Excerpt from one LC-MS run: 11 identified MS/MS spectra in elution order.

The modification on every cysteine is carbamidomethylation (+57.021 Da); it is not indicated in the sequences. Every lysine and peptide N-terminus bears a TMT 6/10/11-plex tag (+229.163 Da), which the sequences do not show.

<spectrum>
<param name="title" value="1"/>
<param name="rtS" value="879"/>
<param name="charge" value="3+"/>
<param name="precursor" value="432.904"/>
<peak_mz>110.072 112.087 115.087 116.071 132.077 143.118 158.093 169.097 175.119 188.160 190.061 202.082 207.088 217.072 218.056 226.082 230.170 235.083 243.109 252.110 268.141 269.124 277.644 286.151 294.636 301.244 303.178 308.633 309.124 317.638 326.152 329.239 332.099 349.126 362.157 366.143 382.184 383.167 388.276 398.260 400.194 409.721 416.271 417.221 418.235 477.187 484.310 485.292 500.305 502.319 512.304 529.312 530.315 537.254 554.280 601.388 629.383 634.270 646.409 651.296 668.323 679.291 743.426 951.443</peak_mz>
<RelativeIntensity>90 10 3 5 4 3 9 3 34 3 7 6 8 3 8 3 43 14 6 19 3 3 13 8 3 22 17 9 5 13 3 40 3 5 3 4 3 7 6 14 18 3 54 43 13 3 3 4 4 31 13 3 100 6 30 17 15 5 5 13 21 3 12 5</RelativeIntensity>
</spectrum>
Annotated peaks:
175.119: y1
303.178: y2
417.221: y3
554.280: y4
277.644: y4++
668.323: y5
329.239: b1
416.271: b2
530.315: b3
629.383: b4
743.426: b5
158.093: y1-NH3
286.151: y2-NH3
400.194: y3-NH3
537.254: y4-NH3
651.296: y5-NH3
326.152: y5-NH3++
951.443: y8-NH3
398.260: b2-H2O
512.304: b3-H2O
301.244: a1
388.276: a2
502.319: a3
601.388: a4
202.082: internal-SN
243.109: internal-NQ
252.110: internal-NH
110.072: H immonium
112.087: R-NH3 immonium
230.170: whole tag
Plausible peptides: {"VSNVNHNQR": 0.99}
Organism: Mus musculus

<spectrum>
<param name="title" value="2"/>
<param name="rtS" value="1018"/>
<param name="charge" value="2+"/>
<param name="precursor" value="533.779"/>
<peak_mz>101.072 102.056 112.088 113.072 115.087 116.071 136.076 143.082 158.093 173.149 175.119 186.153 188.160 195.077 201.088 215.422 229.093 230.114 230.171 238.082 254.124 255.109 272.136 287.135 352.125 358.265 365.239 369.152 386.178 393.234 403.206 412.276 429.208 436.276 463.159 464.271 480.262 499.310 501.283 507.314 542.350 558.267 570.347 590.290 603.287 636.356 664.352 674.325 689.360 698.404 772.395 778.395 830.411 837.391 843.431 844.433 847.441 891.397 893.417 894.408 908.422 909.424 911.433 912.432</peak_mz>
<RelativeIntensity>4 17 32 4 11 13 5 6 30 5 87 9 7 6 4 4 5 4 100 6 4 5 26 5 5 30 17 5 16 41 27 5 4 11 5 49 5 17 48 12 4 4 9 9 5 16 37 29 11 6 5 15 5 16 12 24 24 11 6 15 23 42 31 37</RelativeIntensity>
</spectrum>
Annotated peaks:
175.119: y1
403.206: y3
603.287: y5
674.325: y6
393.234: b1
464.271: b2
664.352: b4
778.395: b5
158.093: y1-NH3
272.136: y2-NH3
386.178: y3-NH3
365.239: a1
436.276: a2
507.314: a3
636.356: a4
102.056: E immonium
112.088: R-NH3 immonium
136.076: Y immonium
230.171: whole tag
Plausible peptides: {"YAAENNR": 0.98}
Organism: Mus musculus

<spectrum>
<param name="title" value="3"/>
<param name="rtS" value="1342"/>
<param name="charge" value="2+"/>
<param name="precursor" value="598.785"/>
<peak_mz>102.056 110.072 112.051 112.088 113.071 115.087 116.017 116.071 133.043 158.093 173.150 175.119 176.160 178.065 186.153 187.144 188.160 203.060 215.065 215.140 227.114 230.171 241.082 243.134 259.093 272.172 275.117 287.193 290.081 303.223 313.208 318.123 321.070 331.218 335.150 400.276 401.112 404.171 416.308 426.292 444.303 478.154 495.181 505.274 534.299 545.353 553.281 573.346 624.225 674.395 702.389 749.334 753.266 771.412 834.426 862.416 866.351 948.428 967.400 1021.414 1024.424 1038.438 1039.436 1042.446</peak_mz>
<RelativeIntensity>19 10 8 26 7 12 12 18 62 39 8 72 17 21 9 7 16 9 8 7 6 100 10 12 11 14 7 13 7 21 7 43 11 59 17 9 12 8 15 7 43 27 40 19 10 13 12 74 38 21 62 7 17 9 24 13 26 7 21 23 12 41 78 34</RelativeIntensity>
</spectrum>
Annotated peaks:
175.119: y1
335.150: y2
495.181: y3
624.225: y4
753.266: y5
866.351: y6
331.218: b1
444.303: b2
573.346: b3
702.389: b4
862.416: b5
158.093: y1-NH3
318.123: y2-NH3
478.154: y3-NH3
426.292: b2-H2O
303.223: a1
416.308: a2
545.353: a3
674.395: a4
834.426: a5
215.140: internal-IE-CO
241.082: internal-EE-H2O
243.134: internal-IE
259.093: internal-EE
290.081: internal-EC
321.070: internal-CC
102.056: E immonium
112.088: R-NH3 immonium
133.043: C(cam) immonium
230.171: whole tag
Plausible peptides: {"TIEECCR": 0.99}
Organism: Mus musculus

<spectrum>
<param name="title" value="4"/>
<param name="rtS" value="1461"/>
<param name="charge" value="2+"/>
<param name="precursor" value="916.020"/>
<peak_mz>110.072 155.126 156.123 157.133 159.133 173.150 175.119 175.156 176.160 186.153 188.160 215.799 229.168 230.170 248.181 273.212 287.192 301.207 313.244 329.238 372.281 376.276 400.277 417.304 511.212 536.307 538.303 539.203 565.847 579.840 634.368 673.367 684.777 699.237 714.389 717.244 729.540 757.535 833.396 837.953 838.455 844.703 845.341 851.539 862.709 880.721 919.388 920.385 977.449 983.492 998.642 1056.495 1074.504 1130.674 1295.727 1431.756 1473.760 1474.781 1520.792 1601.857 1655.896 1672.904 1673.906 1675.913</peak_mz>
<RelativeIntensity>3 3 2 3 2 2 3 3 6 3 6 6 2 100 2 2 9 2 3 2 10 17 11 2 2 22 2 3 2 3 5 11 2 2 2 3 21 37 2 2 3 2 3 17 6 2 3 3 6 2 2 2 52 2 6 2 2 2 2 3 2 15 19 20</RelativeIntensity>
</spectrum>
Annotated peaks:
376.276: y1
536.307: y2
673.367: y3
833.396: y4
977.449: y6
1074.504: y7
1431.756: y8
287.192: b1
400.277: b2
757.535: b3
998.642: b6
579.840: b7++
1295.727: b8
1056.495: y7-H2O
372.281: a2
729.540: a3
539.203: internal-PGSCH
699.237: internal-PGSCHC
110.072: H immonium
230.170: whole tag
Plausible peptides: {"GLKPGSCHCK": 0.99}
Organism: Mus musculus

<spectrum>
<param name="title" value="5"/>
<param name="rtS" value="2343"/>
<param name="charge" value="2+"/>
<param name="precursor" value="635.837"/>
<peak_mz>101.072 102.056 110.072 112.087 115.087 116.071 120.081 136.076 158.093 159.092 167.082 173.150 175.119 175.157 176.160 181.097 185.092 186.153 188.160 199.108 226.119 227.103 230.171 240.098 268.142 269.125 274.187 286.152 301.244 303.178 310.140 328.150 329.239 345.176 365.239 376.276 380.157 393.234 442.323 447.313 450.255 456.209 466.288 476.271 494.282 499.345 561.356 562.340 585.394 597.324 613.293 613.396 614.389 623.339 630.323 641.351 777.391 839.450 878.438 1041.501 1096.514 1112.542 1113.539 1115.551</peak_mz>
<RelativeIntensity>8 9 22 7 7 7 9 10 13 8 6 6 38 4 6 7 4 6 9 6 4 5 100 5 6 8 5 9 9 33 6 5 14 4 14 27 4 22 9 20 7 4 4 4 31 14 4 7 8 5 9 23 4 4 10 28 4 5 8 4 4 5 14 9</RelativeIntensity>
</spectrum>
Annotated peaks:
175.119: y1
303.178: y2
630.323: y5
777.391: y6
878.438: y7
393.234: b1
494.282: b2
641.351: b3
839.450: b5
158.093: y1-NH3
286.152: y2-NH3
613.293: y5-NH3
476.271: b2-H2O
623.339: b3-H2O
365.239: a1
466.288: a2
310.140: internal-PTE-H2O
328.150: internal-PTE
456.209: internal-PTEQ
101.072: Q immonium
102.056: E immonium
112.087: R-NH3 immonium
120.081: F immonium
136.076: Y immonium
230.171: whole tag
Plausible peptides: {"YTFPTEQR": 0.99}

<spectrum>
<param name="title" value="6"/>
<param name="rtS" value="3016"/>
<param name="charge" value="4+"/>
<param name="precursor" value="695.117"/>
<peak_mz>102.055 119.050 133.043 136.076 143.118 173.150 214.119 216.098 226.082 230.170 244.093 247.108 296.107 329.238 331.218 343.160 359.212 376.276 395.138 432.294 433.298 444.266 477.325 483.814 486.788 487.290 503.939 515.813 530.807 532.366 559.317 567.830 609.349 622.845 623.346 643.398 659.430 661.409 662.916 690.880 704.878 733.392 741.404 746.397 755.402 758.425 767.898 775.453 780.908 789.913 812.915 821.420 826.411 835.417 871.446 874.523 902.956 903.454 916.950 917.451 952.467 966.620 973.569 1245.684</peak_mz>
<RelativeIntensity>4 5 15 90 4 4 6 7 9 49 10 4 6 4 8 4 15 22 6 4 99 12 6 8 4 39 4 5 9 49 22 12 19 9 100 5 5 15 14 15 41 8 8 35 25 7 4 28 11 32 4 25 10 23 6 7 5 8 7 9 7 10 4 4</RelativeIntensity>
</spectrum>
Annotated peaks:
376.276: y1
433.298: y2
532.366: y3
661.409: y4
775.453: y5
874.523: y6
329.238: b1
444.266: b2
973.569: b5
487.290: b5++
530.807: b6++
559.317: b7++
1245.684: b8
623.346: b8++
704.878: b9++
755.402: b10++
835.417: b11++
916.950: b12++
952.467: b13++
643.398: y4-H2O
758.425: y5-NH3
746.397: b10-H2O++
826.411: b11-H2O++
214.119: internal-VN
216.098: internal-NE-CO
226.082: internal-NE-H2O
244.093: internal-NE
343.160: internal-VNE
395.138: internal-CYA
102.055: E immonium
133.043: C(cam) immonium
136.076: Y immonium
230.170: whole tag
917.451: b12++ iso1
Plausible peptides: {"VDKGDSGQYTCYAVNEVGK": 0.99}
Organism: Mus musculus

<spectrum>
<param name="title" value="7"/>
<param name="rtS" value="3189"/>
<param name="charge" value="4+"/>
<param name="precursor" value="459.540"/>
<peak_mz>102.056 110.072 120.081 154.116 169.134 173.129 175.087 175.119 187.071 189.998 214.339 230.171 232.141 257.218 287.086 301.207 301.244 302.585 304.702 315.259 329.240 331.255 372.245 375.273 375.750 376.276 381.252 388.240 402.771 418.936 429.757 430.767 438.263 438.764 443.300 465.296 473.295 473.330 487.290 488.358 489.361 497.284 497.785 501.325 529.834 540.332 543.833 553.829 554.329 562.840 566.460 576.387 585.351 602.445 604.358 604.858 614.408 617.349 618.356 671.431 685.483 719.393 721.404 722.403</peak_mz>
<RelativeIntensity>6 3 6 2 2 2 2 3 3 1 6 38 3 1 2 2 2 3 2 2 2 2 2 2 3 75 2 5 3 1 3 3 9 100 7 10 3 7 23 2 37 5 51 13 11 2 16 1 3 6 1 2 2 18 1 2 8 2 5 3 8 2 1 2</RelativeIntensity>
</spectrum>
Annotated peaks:
376.276: y1
489.361: y2
602.445: y3
381.252: b3++
438.764: b4++
487.290: b5++
543.833: b6++
617.349: b7++
685.483: y4-CH4SO
372.245: b3-H2O++
429.757: b4-H2O++
230.171: whole tag
Plausible peptides: {"SKSDPIM(ox)LLK": 0.99}
Organism: Mus musculus

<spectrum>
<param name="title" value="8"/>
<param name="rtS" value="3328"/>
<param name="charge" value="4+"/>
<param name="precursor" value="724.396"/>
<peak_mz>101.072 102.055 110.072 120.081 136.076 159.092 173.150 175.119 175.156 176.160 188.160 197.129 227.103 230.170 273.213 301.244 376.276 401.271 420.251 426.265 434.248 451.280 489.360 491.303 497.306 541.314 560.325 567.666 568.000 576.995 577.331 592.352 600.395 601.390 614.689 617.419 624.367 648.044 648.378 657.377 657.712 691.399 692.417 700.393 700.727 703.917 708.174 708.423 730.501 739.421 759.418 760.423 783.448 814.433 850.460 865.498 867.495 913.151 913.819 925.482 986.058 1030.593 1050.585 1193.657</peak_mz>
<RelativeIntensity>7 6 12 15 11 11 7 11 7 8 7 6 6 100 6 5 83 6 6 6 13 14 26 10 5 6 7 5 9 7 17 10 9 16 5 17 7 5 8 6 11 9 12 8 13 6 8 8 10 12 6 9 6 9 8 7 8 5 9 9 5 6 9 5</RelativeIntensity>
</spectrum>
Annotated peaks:
376.276: y1
491.303: y2
592.352: y3
739.421: y4
925.482: y6
814.433: y10++
867.495: b6
434.248: b6++
541.314: b8++
426.265: b2-NH3
624.367: b4-NH3
850.460: b6-NH3
760.423: internal-WSKE
102.055: E immonium
120.081: F immonium
159.092: W immonium
230.170: whole tag
Plausible peptides: {"GRPTPEITWSKEEGEFTDK": 0.90}
Organism: Mus musculus

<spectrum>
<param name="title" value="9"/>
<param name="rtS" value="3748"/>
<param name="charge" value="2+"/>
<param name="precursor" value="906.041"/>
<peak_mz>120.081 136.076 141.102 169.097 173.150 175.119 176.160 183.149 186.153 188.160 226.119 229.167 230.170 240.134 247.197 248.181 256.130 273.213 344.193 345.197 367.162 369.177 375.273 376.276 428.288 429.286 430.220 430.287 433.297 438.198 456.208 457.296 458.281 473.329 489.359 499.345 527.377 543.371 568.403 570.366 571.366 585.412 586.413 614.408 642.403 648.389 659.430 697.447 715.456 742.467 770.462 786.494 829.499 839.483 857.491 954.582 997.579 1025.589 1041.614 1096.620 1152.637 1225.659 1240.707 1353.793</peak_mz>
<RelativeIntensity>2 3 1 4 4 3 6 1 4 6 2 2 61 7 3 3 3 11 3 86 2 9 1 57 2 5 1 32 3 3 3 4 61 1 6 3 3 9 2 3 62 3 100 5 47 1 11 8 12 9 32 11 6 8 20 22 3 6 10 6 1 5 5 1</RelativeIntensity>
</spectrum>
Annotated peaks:
376.276: y1
489.359: y2
586.413: y3
715.456: y4
786.494: y5
954.582: y7
1041.614: y8
1240.707: y10
1353.793: y11
345.197: b1
458.281: b2
571.366: b3
642.403: b4
770.462: b5
857.491: b6
1025.589: b8
1096.620: b9
1225.659: b10
568.403: y3-H2O
697.447: y4-H2O
1152.637: y9-NH3
839.483: b6-H2O
430.287: a2
543.371: a3
614.408: a4
742.467: a5
829.499: a6
141.102: internal-PA-CO
169.097: internal-PA
240.134: internal-PAA
256.130: internal-SPA
369.177: internal-PAAE
230.170: whole tag
Plausible peptides: {"DILAQSPAAEPLK": 0.99}
Organism: Mus musculus

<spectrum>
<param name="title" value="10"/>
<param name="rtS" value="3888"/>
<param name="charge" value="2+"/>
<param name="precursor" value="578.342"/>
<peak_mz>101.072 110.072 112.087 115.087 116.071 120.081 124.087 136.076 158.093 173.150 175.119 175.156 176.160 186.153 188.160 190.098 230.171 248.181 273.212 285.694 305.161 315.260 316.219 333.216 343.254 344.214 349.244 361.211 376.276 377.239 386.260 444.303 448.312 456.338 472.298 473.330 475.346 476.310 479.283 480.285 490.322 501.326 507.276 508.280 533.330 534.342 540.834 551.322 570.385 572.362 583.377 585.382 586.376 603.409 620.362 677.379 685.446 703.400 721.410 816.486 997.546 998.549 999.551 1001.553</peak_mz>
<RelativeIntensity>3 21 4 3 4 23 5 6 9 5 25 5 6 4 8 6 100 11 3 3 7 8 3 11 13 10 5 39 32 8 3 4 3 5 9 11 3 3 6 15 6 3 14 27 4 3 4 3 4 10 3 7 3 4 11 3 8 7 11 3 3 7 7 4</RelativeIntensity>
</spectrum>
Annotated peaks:
175.119: y1
344.214: b1
507.276: b2
620.362: b3
721.410: b4
158.093: y1-NH3
305.161: y2-NH3
703.400: b4-H2O
816.486: b5-H2O
316.219: a1
479.283: a2
112.087: R-NH3 immonium
120.081: F immonium
136.076: Y immonium
230.171: whole tag
Plausible peptides: {"NYLTIFR": 0.95}
Organism: Mus musculus

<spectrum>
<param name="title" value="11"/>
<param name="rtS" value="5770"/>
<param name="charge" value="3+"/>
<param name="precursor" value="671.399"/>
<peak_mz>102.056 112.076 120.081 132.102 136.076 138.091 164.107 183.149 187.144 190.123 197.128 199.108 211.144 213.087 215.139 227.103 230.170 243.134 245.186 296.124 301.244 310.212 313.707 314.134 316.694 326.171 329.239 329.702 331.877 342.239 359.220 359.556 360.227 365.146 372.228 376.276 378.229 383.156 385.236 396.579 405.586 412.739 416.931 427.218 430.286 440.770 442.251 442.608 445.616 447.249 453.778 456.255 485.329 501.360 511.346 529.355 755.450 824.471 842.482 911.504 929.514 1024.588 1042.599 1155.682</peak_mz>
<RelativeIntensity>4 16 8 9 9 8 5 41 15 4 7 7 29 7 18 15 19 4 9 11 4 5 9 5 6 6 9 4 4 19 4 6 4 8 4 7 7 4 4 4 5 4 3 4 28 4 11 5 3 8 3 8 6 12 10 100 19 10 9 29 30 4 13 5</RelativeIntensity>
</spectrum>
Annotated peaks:
132.102: y1
245.186: y2
342.239: y3
329.239: b1
430.286: b2
529.355: b3
755.450: b5
842.482: b6
929.514: b7
1042.599: b8
1155.682: b9
511.346: b3-H2O
824.471: b6-H2O
911.504: b7-H2O
1024.588: b8-H2O
301.244: a1
501.360: a3
183.149: internal-PL-CO
187.144: internal-IT-CO
197.128: internal-VP
199.108: internal-PE-CO
211.144: internal-PL
215.139: internal-IT
227.103: internal-PE
243.134: internal-LE
296.124: internal-PES-H2O
314.134: internal-PES
326.171: internal-VPE
427.218: internal-TVPE
102.056: E immonium
230.170: whole tag
Plausible peptides: {"VTVPESSLITLETAPLL": 0.99}
Organism: Mus musculus

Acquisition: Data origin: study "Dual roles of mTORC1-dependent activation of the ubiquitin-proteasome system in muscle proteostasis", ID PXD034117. Sample origin: Mus musculus. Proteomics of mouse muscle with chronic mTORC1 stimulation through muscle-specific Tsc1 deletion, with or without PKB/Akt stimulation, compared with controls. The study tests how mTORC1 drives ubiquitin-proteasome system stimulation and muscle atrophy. The sample: material: skeletal muscle. The digesting enzyme was trypsin. Mass spectrometer: Q Exactive HF.